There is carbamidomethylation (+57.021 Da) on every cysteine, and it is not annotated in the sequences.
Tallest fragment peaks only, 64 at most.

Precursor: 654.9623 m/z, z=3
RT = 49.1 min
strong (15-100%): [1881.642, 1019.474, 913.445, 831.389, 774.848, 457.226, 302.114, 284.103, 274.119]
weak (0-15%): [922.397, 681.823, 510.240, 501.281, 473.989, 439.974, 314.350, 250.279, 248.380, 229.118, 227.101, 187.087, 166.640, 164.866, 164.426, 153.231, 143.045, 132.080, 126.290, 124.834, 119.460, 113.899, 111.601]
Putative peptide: DWLDASQQPGHQDFYR (strong)
Modifications: none
Monoisotopic mass: 1961.8656 Da
Precursor mass error: -0.3 ppm
Share of listed intensity explained: 53%
Bond coverage: 3 of 15
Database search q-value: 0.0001
Protein: E3 ubiquitin-protein ligase TRIM8 (TRIM8, Q9BZR9)
Position in protein: 523-538
Measured neutral mass: 1961.865 Da
Order taken from the database: D1-W2, D4-Q8, P9-R16
Annotated peaks:
  1019.47 y8
  302.11 b2
  274.12 a2
  831.39 y14(2+)
  284.10 b2-18
  774.85 y13(2+)
  510.24 y8(2+)
  229.12 int(LD)

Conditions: Material from Homo sapiens was analysed. The protein sample was treated with trypsin for digestion. MS/MS on Orbitrap Eclipse, fragmentation by HCD.